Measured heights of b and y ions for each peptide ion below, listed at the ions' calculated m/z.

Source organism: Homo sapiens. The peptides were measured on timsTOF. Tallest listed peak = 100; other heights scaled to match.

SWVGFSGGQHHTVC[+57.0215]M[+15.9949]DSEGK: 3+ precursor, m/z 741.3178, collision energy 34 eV
274.119 24 b2
373.187 39 b3
420.209 34 y4
430.208 29 b4
535.236 10 y5
641.292 32 b12^2
682.271 29 y6
751.312 34 y13^2
823.338 100 y15^2
842.302 17 y7
896.872 32 y16^2
925.383 81 y17^2
974.917 68 y18^2
1038.420 39 b19^2
1180.528 26 b11

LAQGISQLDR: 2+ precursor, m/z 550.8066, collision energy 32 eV
290.146 36 y2
370.208 32 b4
403.230 19 y3
483.293 26 b5
531.289 37 y4
618.321 25 y5
731.405 4 y6
788.426 100 y7
916.485 38 y8
987.522 29 y9

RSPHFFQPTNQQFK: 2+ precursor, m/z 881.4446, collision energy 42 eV
478.252 57 b4
862.442 100 y7
900.448 77 b7
1137.569 27 y9
1212.591 73 b10
1284.637 25 y10
1468.708 27 b12